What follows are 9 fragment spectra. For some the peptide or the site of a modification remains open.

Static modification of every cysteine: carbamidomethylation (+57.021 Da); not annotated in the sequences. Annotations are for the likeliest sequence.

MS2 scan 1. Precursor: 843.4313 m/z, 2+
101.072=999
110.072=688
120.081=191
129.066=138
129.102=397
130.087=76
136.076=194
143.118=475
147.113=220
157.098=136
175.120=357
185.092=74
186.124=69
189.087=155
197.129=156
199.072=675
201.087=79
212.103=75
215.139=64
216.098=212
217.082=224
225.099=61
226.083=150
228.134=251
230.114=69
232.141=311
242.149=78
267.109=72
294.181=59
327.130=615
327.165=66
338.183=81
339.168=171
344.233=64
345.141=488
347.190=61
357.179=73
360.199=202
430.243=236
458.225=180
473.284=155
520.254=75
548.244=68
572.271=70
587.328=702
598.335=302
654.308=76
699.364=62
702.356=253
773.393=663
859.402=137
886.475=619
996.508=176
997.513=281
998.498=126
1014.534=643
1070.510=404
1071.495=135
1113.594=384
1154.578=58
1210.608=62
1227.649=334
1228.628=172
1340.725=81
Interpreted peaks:
- 175.120: y1
- 232.141: y2
- 360.199: y3
- 473.284: y4
- 587.328: y5
- 702.356: y6
- 773.393: y7
- 886.475: y8
- 1014.534: y9
- 1113.594: y10
- 1227.649: y11
- 1340.725: y12
- 217.082: b2
- 345.141: b3
- 458.225: b4
- 572.271: b5
- 997.513: y9-17
- 1210.608: y11-17
- 199.072: b2-18
- 327.130: b3-18
- 654.308: b6-17
- 189.087: a2
- 212.103: int TQ-18
- 228.134: int LN
- 230.114: int TQ
- 242.149: int QL
- 101.072: imm(Q)
ID: DTQLNVQLADNIQGR selected as M+1 - 99%
Intensity explained: 60% | Backbone bonds with an ion: 13 of 14 | Protein: rRNA biogenesis protein RRP5 (NCU06272, Q7SB69)

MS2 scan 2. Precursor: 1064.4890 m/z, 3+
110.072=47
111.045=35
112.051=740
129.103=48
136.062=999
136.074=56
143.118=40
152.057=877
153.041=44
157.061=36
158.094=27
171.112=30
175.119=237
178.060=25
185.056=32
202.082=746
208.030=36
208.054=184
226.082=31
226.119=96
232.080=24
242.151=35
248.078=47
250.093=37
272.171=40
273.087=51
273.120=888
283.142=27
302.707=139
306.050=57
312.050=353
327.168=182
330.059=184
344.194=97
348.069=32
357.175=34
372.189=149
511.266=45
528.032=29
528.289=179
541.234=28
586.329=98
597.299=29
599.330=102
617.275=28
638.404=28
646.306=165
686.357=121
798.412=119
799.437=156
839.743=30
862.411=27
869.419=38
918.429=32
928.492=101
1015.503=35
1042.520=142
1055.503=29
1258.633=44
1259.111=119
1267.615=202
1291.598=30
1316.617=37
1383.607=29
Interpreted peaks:
- 175.119: y1
- 528.289: y4
- 599.330: y5
- 686.357: y6
- 799.437: y7
- 928.492: y8
- 1042.520: y9
- 1316.617: y24(2+)
- 202.082: b2
- 273.120: b3
- 372.189: b4
- 158.094: y1-17
- 511.266: y4-17
- 1267.615: y24-98(2+)
- 185.056: b2-17
- 541.234: b6-17
- 344.194: a4
- 242.151: int AVA
- 357.175: int NEI
- 110.072: imm(H)
ID: SNAVADPSTVTRSS(+79.97)PTSTNGHNEISAPQQR selected as M+2 - 30%; else SNAVADPSTVTRSSPTS(+79.97)TNGHNEISAPQQR selected as M+2 - 15%; else SNAVADPSTVTRSSPTST(+79.97)NGHNEISAPQQR selected as M+2 - 10%; else SNAVADPSTVTRS(+79.97)SPTSTNGHNEISAPQQR selected as M+2 - 10%; else anything else - 35%
Same sequence; the site is what is uncertain.

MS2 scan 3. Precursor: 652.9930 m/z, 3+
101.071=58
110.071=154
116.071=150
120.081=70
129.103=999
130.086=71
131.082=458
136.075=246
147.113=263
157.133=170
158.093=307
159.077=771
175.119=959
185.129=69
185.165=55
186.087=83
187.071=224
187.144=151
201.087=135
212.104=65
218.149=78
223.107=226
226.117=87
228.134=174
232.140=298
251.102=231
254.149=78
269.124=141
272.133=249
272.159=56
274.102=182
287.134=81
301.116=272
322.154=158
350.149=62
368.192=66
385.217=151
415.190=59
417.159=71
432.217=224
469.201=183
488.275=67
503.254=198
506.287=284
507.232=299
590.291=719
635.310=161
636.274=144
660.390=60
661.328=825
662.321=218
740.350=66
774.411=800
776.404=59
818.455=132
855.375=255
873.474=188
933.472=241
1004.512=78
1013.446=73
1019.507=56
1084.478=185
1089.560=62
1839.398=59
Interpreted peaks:
- 175.119: y1
- 232.140: y2
- 432.217: y4
- 503.254: y5
- 590.291: y6
- 661.328: y7
- 774.411: y8
- 873.474: y9
- 159.077: b2
- 274.102: b3
- 417.159: b4
- 1013.446: b10
- 507.232: b10(2+)
- 1084.478: b11
- 158.093: y1-17
- 415.190: y4-17
- 287.134: y6-17(2+)
- 131.082: a2
- 157.133: int LA-28
- 185.129: int LA
- 186.087: int AN
- 187.071: int AD
- 201.087: int AE
- 254.149: int E(+14.02)K-18
- 272.159: int E(+14.02)K
- 301.116: int AND
- 469.201: int PAAND
ID: SADE(+14.02)KPAANDAVLASAAEGR - 80%; else anything else - 20%

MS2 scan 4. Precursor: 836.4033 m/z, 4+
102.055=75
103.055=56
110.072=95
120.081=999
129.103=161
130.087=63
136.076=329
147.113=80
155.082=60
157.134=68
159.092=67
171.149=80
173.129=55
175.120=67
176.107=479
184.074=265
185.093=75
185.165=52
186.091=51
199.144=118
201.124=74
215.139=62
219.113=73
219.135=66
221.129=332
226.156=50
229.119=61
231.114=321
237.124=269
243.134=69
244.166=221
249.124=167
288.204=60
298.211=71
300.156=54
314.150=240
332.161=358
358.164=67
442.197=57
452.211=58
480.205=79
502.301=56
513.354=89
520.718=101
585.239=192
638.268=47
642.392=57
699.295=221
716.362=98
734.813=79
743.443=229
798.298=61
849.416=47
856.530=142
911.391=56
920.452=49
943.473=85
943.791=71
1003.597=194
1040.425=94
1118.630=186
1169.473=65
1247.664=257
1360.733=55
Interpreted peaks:
- 147.113: y1
- 244.166: y2
- 513.354: y4
- 642.392: y5
- 743.443: y6
- 856.530: y7
- 1003.597: y8
- 502.301: y8(2+)
- 1118.630: y9
- 1247.664: y10
- 249.124: b2
- 129.103: y1-18
- 130.087: y1-17
- 226.156: y2-18
- 231.114: b2-18
- 332.161: b3-18
- 221.129: a2
- 155.082: int PG
- 201.124: int LD-28
- 215.139: int LT
- 229.119: int LD
- 243.134: int LE
- 300.156: int LDA
- 358.164: int ELD
- 480.205: int PGMGH
- 102.055: imm(E)
- 110.072: imm(H)
- 120.081: imm(F)
- 136.076: imm(Y)
ID: FTTYPGMGHSACLEELDAIEDFLTERLPK selected as M+2 - 90%
Intensity explained: 58% | Backbone bonds with an ion: 10 of 28 | Protein: Acyl-protein thioesterase 1 (B2J23.070, Q9HFJ5)

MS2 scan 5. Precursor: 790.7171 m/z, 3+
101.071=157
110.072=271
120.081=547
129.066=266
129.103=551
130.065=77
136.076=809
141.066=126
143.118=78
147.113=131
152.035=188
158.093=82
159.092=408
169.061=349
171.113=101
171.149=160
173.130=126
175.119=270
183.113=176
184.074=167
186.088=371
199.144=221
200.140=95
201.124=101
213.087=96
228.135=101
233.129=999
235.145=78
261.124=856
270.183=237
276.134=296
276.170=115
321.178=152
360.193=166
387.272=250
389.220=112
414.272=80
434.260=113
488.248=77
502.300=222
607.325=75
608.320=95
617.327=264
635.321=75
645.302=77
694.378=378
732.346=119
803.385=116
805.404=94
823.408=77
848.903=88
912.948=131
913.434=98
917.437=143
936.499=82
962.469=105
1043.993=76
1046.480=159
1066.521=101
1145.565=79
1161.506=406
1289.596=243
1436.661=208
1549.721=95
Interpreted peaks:
- 175.119: y1
- 387.272: y3
- 502.300: y4
- 617.327: y5
- 732.346: y6
- 803.385: y7
- 917.437: y8
- 1046.480: y9
- 1161.506: y10
- 1289.596: y11
- 645.302: y11(2+)
- 1436.661: y12
- 1549.721: y13
- 848.903: y14(2+)
- 912.948: y16(2+)
- 962.469: y17(2+)
- 1043.993: y18(2+)
- 186.088: b2
- 169.061: b2-17
- 158.093: a2
- 228.135: int VGA
- 276.134: int GAF
- 360.193: int PYV
- 389.220: int GAFL
- 488.248: int QPYV
- 635.321: int PYVGAF
- 101.071: imm(Q)
- 120.081: imm(F)
- 136.076: imm(Y)
ID: GQPYVGAFLFKDENADDDVIR selected as M+1 - 99%
Intensity explained: 46% | Backbone bonds with an ion: 17 of 20 | Protein: Lon protease homolog, mitochondrial (pim1, Q7S8C4)

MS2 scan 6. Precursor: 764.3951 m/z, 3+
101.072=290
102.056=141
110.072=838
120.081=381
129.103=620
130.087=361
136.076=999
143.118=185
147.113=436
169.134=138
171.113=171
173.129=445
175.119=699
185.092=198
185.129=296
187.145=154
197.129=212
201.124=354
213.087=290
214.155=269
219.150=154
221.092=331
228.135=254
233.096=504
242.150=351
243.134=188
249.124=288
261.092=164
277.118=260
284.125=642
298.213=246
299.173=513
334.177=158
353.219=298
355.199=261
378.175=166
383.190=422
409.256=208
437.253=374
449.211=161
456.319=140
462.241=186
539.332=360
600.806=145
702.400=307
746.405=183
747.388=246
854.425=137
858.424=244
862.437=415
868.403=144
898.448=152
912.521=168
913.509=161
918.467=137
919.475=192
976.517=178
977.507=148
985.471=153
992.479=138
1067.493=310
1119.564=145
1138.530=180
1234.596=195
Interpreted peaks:
- 147.113: y1
- 383.190: y7(2+)
- 862.437: y8
- 1119.564: y10
- 1234.596: y11
- 221.092: b2
- 334.177: b3
- 462.241: b4
- 858.424: b8
- 129.103: y1-18
- 130.087: y1-17
- 201.124: y2-17
- 284.125: int PDA
- 299.173: int GIQ
- 355.199: int KEP
- 101.072: imm(Q)
- 102.056: imm(E)
- 136.076: imm(Y)
ID: YGIQIPDAVVDKEPSMVETAK selected as M+1 - 90%
Intensity explained: 37% | Backbone bonds with an ion: 9 of 20 | Protein: HAD superfamily hydrolase (NCU08666, Q7S8W9)

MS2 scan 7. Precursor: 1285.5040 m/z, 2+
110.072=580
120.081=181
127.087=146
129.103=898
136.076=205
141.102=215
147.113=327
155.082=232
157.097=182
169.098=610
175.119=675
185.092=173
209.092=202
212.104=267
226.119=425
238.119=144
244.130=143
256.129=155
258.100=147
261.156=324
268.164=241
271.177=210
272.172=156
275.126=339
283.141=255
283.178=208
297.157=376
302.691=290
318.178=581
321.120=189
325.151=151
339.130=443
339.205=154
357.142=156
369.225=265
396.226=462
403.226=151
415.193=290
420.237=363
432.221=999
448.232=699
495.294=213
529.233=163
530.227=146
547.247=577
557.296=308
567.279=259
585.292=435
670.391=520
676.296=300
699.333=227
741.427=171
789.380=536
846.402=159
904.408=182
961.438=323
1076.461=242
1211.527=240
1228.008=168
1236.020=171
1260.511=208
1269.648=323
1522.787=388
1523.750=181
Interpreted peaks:
- 147.113: y1
- 261.156: y2
- 318.178: y3
- 432.221: y4
- 547.247: y5
- 676.296: y6
- 789.380: y7
- 904.408: y8
- 1211.527: y11
- 155.082: b2
- 212.104: b3
- 448.232: b5
- 585.292: b6
- 699.333: b7
- 846.402: b8
- 961.438: b9
- 1076.461: b10
- 129.103: y1-18
- 244.130: y2-17
- 415.193: y4-17
- 529.233: y5-18
- 530.227: y5-17
- 567.279: b6-18
- 1260.511: b12-98
- 127.087: a2
- 420.237: a5
- 557.296: a6
- 1236.020: parent-98(2+)
- 157.097: int GV
- 275.126: int HH
- 110.072: imm(H)
- 120.081: imm(F)
- 136.076: imm(Y)
ID: GPGVHHNFDDS(+79.97)DSGYDLEDNGNK selected as M+1 - 95%
Intensity explained: 57% | Backbone bonds with an ion: 17 of 22 | Protein: Protein phosphatase 2C homolog 2 (NCU04600, V5INS2)

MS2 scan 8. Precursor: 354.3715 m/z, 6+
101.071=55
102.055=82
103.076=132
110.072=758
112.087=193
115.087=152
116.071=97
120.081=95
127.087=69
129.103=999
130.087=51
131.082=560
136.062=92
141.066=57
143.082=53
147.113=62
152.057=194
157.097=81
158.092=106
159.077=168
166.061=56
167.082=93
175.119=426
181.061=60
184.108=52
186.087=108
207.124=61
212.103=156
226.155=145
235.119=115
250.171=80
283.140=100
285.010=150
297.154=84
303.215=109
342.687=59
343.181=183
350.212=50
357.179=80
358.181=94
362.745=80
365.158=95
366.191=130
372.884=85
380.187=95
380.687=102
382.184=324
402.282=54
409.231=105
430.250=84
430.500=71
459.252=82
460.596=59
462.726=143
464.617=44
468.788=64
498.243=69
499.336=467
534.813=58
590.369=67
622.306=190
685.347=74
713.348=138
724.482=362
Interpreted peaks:
- 175.119: y1
- 303.215: y2
- 402.282: y3
- 499.336: y4
- 250.171: y4(2+)
- 724.482: y6
- 362.745: y6(2+)
- 590.369: y11(2+)
- 158.092: y1-17
- 382.184: b3-17
- 713.348: b6-17
- 357.179: b6-17(2+)
- 462.726: b8-17(2+)
- 498.243: b9-17(2+)
- 101.071: a1
- 283.140: int PNA
- 110.072: imm(H)
- 112.087: imm(R-17)
ID: QNRPPHPNAANAKPKPVKR selected as M+1 - 80%; else QNRPPHPN(+0.98)AANAKPKPVKR - 5%; else anything else - 15%
The extra dalton could be deamidation or an isotope peak.
Protein: Dihydrofolate reductase (NCU08094, Q7SGJ0)

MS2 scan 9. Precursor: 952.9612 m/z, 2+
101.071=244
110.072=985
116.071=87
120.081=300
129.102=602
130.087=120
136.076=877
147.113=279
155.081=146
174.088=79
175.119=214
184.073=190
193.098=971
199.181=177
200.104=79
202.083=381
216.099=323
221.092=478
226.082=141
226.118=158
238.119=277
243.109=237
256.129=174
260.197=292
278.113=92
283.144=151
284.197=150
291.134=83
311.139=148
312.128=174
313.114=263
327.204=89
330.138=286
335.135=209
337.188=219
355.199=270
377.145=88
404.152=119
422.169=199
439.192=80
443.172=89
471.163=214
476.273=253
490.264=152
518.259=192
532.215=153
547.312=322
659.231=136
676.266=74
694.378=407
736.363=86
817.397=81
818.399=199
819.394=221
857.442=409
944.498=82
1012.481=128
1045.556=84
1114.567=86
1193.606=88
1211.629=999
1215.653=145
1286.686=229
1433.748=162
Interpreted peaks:
- 175.119: y1
- 944.498: y9
- 1045.556: y10
- 1215.653: y12
- 1286.686: y13
- 1433.748: y14
- 471.163: b4
- 110.072: imm(H)
- 120.081: imm(F)
ID: DSMHFAGLTSLTPTGVNR selected as M+1 - 60%; else anything else - 40%

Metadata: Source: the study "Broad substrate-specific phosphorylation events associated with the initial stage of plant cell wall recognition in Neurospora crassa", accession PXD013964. In terms of species, the sample is from Neurospora crassa. Proteolysis: trypsin. Instrument: Q Exactive.